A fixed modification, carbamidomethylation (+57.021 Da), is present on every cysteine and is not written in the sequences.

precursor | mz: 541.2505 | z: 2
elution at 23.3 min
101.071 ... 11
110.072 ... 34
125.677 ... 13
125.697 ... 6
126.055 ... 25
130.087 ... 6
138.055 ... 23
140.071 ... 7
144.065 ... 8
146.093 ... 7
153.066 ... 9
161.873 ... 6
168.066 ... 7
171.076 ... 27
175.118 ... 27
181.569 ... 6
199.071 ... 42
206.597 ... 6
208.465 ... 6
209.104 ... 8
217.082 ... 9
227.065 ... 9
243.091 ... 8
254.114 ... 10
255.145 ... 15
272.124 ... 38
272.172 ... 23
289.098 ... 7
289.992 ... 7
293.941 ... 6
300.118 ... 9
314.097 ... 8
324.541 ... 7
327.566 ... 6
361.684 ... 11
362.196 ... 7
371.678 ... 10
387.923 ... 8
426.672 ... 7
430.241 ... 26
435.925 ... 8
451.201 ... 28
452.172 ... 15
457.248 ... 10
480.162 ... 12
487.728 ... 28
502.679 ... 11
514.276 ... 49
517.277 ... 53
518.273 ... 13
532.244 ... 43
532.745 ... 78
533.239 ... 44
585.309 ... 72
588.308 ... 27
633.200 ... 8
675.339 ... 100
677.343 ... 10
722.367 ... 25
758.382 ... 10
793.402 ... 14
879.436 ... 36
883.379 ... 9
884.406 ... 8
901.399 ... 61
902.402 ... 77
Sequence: QCAHAGGQPR
ID confidence: 99%
Molecular formula: C42H68N18O14S
Matched intensity: 32%
Backbone bonds with an ion: 7 of 9
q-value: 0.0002
Organism: Homo sapiens
Measured neutral mass: 1080.486 Da
Order taken from the database: Q1-C2, G7-Q8
Matched peaks:
a1: 101.07
imm(H): 110.07
y1: 175.12
y2-17: 255.15
y2: 272.17
b2: 289.10
y7^2+: 361.68
y4: 457.25
b4-17: 480.16
y5: 514.28
precursor-18^2+: 532.24
precursor-17^2+: 532.75
y6: 585.31
y7: 722.37
y8: 793.40

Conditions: Organisms in this study: Mycobacterium tuberculosis and Homo sapiens. Proteins digested by filter-aided sample preparation (FASP) with trypsin; shotgun LC-MS/MS on an Ultimate 3000 nano-LC coupled to a Q Exactive mass spectrometer, data-dependent acquisition. Sample conditions: extract: FASP tryptic digest. The proteins underwent trypsin digestion. The instrument in this experiment was Q Exactive; ions were fragmented by HCD.